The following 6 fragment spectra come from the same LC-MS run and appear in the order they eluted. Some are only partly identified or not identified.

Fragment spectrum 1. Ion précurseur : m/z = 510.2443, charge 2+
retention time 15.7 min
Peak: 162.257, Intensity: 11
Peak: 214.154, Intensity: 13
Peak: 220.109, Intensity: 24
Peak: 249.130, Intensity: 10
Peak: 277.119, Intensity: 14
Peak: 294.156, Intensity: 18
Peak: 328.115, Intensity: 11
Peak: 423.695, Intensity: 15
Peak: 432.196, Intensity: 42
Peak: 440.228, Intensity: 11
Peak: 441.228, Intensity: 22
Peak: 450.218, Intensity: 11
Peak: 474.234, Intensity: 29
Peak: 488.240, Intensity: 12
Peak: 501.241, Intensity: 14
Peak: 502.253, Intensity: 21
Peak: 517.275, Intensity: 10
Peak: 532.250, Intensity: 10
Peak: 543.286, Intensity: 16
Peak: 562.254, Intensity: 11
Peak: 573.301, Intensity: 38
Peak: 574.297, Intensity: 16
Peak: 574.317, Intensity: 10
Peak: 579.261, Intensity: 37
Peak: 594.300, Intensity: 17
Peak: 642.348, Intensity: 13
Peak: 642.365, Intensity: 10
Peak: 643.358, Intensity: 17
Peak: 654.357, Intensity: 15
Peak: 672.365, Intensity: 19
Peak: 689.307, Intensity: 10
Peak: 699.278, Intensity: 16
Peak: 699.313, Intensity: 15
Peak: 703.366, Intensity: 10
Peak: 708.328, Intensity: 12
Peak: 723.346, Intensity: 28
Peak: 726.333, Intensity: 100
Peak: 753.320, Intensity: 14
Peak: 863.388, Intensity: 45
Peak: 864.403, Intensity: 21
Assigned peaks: 450.218 = y4, 579.261 = y5 +E, 726.333 = y6 +F, 863.388 = y7 +H, 432.196 = y7^2+, 294.156 = b2 +[Carbamidomethyl]-VH, 441.228 = b3 +F, 699.313 = b5 +EE, 708.328 = y6-H2O, 501.241 = precursor-H2O^2+, 277.119 = int FE
Peptide call: [Carbamidomethyl]-VHFEESSK [very likely, 85%]; else another sequence or form [long shot, 15%]
Bonds covered: 5 of 7
Organism: Homo sapiens
Order taken from the database: S6-K8

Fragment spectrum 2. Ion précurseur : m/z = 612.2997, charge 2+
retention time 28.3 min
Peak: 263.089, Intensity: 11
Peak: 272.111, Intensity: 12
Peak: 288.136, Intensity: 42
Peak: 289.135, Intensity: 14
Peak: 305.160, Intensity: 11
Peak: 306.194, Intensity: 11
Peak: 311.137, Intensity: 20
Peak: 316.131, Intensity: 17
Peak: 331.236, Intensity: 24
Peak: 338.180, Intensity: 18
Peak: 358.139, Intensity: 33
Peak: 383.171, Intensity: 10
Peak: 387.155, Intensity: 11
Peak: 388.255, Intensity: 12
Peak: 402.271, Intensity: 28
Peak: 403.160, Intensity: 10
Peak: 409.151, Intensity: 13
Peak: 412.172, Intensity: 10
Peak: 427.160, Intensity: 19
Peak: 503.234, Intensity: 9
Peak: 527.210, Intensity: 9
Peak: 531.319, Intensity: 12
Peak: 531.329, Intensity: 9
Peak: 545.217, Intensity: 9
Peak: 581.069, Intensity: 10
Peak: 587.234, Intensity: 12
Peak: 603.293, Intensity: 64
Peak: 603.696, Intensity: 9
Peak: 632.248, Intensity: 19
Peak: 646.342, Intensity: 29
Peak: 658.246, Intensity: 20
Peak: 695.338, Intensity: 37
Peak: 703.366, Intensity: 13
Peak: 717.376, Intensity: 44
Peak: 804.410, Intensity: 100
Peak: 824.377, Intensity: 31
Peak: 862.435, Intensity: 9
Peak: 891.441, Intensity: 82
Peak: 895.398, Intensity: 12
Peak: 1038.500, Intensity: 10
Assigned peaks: -
Peptide call: unknown

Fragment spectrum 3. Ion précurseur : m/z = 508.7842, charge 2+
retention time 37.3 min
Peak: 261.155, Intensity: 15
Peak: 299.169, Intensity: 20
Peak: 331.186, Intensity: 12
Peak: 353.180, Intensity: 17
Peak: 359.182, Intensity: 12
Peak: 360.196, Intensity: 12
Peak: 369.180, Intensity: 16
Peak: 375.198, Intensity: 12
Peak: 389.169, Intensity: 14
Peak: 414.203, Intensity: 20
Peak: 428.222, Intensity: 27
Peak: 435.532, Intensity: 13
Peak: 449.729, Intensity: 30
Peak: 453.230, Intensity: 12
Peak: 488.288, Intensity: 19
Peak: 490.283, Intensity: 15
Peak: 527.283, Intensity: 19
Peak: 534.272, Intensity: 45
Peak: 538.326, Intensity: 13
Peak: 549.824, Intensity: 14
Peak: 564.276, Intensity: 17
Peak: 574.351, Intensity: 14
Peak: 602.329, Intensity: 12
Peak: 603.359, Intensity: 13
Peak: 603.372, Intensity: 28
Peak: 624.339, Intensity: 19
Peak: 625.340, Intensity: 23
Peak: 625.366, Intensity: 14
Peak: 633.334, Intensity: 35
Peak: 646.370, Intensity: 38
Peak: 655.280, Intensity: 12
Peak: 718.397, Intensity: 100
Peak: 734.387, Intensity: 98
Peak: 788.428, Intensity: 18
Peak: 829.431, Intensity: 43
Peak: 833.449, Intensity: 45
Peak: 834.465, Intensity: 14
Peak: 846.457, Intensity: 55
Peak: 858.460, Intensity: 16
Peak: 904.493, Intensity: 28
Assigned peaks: 490.283 = y4, 603.372 = y5 +L, 718.397 = y6 +D, 846.457 = y7 +Q, 299.169 = b2 +[Carbamidomethyl]-LQ, 414.203 = b3 +D, 527.283 = b4 +L, 829.431 = y7-NH3
Peptide call: [Carbamidomethyl]-LQDLLETK [very likely, 85%]; else another sequence or form [long shot, 15%]
Bonds covered: 4 of 7
Organism: Homo sapiens
Order taken from the database: L5-K8

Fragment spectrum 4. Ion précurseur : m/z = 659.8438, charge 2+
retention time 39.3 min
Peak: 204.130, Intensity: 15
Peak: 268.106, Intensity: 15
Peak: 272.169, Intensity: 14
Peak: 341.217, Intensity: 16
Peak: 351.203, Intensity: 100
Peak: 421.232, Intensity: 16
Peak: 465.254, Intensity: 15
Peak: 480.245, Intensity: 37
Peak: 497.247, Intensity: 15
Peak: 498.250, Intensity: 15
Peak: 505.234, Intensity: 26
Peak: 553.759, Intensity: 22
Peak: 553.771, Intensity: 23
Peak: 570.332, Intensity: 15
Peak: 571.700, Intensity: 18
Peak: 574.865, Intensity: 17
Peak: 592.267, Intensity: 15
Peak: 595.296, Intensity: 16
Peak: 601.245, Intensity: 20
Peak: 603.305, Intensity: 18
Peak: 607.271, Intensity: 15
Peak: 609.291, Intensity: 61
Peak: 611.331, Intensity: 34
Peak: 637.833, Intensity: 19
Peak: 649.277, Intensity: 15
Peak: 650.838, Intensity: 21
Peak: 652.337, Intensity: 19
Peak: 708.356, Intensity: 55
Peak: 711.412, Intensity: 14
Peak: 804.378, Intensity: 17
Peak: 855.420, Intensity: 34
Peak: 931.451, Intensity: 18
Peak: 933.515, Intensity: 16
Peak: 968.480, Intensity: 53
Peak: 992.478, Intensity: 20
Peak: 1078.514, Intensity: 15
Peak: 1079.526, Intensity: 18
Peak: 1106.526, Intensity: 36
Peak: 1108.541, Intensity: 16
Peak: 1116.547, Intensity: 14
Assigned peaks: -
Peptide call: no confident match

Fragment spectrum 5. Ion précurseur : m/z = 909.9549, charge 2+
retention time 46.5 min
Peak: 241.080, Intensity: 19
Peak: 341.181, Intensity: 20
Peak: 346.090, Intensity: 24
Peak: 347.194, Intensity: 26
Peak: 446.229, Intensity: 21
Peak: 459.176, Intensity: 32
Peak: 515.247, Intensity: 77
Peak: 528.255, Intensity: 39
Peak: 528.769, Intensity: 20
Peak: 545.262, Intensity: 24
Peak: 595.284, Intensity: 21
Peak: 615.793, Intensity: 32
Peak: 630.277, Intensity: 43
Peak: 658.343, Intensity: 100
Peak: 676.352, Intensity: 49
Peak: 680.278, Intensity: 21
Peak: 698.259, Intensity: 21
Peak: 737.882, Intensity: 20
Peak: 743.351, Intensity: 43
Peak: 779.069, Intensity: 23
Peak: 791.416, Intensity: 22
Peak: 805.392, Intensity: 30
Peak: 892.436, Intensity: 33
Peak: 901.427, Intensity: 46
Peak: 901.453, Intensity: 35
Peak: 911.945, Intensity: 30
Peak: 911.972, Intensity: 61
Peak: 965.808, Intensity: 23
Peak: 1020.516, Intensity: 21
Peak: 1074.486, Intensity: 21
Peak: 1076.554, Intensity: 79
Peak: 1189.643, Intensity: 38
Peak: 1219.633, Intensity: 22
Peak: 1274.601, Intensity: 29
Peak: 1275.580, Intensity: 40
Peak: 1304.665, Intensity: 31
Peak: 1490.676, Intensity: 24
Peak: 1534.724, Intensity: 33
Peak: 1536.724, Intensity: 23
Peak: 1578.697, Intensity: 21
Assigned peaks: 347.194 = y3 +EAK, 676.352 = y6 +SLE, 805.392 = y7 +E, 1076.554 = y10 +GTI, 1189.643 = y11 +L, 1304.665 = y12 +D, 1534.724 = y14 +DD, 515.247 = b4, 630.277 = b5 +D, 743.351 = b6 +L, 901.427 = b8 +GT, 615.793 = b11^2+ +IES, 658.343 = y6-H2O, 901.453 = y8-NH3, 346.090 = int DDD, 459.176 = int DDDL
Peptide call: [Carbamidomethyl]-KVDDDLGTIESLEEAK [likely, 70%]; else another sequence or form [long shot, 30%]

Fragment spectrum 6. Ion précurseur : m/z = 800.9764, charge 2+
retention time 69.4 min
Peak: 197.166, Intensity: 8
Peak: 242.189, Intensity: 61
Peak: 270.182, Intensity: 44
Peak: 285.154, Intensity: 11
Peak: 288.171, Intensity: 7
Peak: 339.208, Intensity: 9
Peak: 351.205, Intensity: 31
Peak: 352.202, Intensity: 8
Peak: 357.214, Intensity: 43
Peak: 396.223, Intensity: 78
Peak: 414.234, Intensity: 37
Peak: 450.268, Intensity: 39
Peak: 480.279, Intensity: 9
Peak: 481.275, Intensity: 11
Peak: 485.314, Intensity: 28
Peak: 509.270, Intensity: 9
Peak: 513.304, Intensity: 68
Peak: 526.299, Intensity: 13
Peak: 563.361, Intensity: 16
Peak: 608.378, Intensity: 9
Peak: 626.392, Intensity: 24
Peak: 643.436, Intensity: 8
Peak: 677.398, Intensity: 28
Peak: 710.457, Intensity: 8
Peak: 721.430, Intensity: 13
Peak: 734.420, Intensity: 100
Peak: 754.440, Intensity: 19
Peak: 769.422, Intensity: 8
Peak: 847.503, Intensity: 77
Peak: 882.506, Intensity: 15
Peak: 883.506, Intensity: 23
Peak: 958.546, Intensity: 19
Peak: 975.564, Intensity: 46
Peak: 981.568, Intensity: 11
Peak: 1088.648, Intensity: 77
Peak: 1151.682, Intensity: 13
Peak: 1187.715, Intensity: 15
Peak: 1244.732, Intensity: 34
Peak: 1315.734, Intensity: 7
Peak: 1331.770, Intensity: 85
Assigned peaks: -
Peptide call: no confident match

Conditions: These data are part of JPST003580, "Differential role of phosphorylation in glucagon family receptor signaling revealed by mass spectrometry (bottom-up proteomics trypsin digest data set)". Source organism: Homo sapiens. Conditions of this sample: strain: FreeStyle 293-F; material: cells; treatment: vehicle (DMSO); time: 10 min. Digest: trypsin.